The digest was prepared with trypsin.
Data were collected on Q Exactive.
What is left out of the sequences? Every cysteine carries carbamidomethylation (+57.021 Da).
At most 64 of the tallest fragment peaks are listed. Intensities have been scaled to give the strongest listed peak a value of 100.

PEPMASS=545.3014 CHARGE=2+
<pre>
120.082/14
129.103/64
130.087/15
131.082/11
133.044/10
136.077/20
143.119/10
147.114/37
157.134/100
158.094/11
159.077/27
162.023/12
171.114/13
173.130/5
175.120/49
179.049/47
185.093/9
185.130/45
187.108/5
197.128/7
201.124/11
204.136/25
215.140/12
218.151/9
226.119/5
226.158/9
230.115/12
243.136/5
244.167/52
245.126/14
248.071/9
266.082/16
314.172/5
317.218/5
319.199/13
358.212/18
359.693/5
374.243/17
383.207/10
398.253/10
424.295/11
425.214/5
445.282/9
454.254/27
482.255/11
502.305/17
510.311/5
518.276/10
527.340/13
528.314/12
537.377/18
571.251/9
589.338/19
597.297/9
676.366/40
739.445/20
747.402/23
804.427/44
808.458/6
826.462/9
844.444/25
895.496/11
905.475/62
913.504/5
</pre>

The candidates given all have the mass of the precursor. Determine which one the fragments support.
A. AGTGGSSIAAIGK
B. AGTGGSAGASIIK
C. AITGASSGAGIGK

Selected: C, AITGASSGAGIGK.

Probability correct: 0.99
Labelled peaks: 147.114 = y1 +K | 204.136 = y2 +G | 317.218 = y3 +I | 374.243 = y4 +G | 445.282 = y5 +A | 502.305 = y6 +G | 589.338 = y7 +S | 676.366 = y8 +S | 747.402 = y9 +A | 804.427 = y10 +G | 905.475 = y11 +T | 185.130 = b2 +AI | 129.103 = y1-18 | 130.087 = y1-17 | 187.108 = y2-17 | 157.134 = a2 | 230.115 = internal TGA